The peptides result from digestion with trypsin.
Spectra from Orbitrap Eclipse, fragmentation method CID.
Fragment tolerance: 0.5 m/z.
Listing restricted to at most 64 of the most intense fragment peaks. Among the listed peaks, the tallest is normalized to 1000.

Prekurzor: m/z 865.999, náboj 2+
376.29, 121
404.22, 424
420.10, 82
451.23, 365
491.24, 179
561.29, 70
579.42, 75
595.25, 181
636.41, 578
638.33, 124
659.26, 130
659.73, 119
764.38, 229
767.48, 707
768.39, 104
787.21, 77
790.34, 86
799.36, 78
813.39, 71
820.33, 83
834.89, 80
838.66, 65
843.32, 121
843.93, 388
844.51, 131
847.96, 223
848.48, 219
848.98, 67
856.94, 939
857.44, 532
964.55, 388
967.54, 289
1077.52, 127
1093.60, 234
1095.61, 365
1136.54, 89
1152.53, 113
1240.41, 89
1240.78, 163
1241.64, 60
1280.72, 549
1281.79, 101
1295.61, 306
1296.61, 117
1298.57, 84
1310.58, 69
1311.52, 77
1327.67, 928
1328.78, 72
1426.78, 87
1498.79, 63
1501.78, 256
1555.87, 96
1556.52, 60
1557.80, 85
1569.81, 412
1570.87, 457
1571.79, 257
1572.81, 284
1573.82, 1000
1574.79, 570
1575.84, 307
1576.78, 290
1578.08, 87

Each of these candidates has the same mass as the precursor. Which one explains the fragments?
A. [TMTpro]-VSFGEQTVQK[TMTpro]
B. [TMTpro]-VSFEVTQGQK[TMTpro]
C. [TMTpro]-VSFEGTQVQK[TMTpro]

Choice B, [TMTpro]-VSFEVTQGQK[TMTpro]. Ion matches (b and y): 10 for A, 16 for B and 12 for C.

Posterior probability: 99%
Annotation: 376.29 [a1] | 404.22 [b1] | 451.23 [y1] | 491.24 [b2] | 561.29 [y2-H2O] | 579.42 [y2] | 636.41 [y3] | 638.33 [b3] | 764.38 [y4] | 767.48 [b4] | 768.39 [b4 M+1] | 848.48 [b5-H2O or y5-NH3] | 856.94 [precursor-H2O^2+] | 964.55 [y6] | 967.54 [b6] | 1077.52 [b7-H2O] | 1093.60 [y7] | 1095.61 [b7] | 1152.53 [b8] | 1240.78 [y8] | 1241.64 [y8 M+1] | 1280.72 [b9] | 1281.79 [b9 M+1] | 1310.58 [y9-NH3] | 1327.67 [y9] | 1328.78 [y9 M+1]